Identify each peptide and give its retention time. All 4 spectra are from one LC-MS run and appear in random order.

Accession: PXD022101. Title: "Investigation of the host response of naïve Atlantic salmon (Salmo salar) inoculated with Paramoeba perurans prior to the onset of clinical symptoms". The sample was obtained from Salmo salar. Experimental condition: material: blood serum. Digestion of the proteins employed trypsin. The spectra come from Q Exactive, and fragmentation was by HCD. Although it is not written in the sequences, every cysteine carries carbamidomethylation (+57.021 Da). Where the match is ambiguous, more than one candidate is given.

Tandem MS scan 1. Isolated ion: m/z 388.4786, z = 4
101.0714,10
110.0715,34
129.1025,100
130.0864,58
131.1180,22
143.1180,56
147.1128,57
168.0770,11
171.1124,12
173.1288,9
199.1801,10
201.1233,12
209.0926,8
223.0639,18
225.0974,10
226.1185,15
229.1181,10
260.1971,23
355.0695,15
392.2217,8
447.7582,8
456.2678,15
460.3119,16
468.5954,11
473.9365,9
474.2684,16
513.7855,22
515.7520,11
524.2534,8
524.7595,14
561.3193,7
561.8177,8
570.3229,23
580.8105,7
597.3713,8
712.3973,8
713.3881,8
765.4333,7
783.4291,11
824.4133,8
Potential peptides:
1. IQGLLDKADHSLLK (99%)
Ions assigned: 101.0714 imm(Q), 110.0715 imm(H), 129.1025 y1-H2O, 130.0864 y1-NH3, 143.1180 int GL-CO, 147.1128 y1, 171.1124 int GL, 173.1288 int SL-CO, 201.1233 int SL, 225.0974 int HS, 229.1181 int LD, 260.1971 y2, 392.2217 y7^2, 447.7582 y8-NH3^2, 456.2678 y8^2, 460.3119 y4, 513.7855 y9^2, 561.3193 y10-H2O^2, 561.8177 y10-H2O^2 13C, 570.3229 y10^2, 580.8105 b11-H2O^2, 597.3713 y5, 712.3973 y6, 783.4291 y7
RT: 31.1 min

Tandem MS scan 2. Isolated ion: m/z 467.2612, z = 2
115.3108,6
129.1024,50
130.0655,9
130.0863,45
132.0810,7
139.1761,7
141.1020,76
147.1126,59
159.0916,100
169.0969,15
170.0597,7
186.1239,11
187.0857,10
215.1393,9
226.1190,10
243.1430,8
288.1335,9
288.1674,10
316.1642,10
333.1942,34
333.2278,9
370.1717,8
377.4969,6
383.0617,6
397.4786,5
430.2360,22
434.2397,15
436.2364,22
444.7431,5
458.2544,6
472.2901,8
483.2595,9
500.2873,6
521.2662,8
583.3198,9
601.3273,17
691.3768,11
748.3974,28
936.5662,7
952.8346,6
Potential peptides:
1. KKENTWK (85%)
Ions assigned: 129.1024 y1-H2O, 130.0863 y1-NH3, 147.1126 y1, 159.0916 imm(W), 288.1335 int TW, 316.1642 y2-NH3, 333.1942 y2, 434.2397 y3, 458.2544 parent-H2O^2, 472.2901 a4, 483.2595 b4-NH3, 500.2873 b4, 583.3198 b5-H2O, 601.3273 b5
RT: 14.8 min

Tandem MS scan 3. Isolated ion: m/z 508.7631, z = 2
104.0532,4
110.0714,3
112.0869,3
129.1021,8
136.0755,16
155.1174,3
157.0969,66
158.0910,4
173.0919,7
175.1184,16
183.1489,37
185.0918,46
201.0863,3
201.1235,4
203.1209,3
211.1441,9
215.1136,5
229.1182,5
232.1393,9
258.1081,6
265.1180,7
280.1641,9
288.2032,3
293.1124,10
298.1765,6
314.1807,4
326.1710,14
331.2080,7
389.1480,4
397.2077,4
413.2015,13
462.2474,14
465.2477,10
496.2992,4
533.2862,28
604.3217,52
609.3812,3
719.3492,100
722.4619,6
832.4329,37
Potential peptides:
1. SPIDAAMVGR (99%)
Ions assigned: 104.0532 imm(M), 112.0869 imm(R-NH3), 157.0969 a2, 158.0910 y1-NH3, 175.1184 y1, 183.1489 int PI-CO, 185.0918 b2, 201.1235 int ID-CO, 211.1441 int PI, 215.1136 y2-NH3, 229.1182 int ID, 232.1393 y2, 258.1081 int DAA, 280.1641 b3-H2O, 298.1765 b3, 314.1807 y3-NH3, 326.1710 int PID, 331.2080 y3, 389.1480 int DAAM, 397.2077 int PIDA, 413.2015 b4, 462.2474 y4, 465.2477 y9^2, 533.2862 y5, 604.3217 y6, 719.3492 y7, 832.4329 y8
RT: 26.8 min

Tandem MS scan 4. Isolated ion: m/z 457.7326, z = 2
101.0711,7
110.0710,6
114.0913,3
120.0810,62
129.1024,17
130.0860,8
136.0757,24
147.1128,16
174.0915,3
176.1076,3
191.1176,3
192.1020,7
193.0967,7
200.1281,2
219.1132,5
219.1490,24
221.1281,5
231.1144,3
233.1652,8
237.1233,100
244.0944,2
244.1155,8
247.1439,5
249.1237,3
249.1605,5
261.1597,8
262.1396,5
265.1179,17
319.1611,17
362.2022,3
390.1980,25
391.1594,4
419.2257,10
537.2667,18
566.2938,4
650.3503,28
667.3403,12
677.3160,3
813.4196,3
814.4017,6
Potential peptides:
1. TYLFAGDK (99%)
Ions assigned: 120.0810 imm(F), 129.1024 y1-H2O, 130.0860 y1-NH3, 136.0757 imm(Y), 147.1128 y1, 191.1176 int FA-CO, 219.1132 int FA, 233.1652 int LF-CO, 237.1233 a2, 244.0944 int AGD, 261.1597 int LF, 262.1396 y2, 265.1179 b2, 319.1611 y3, 390.1980 y4, 391.1594 int FAGD, 537.2667 y5, 650.3503 y6, 813.4196 y7
RT: 25.5 min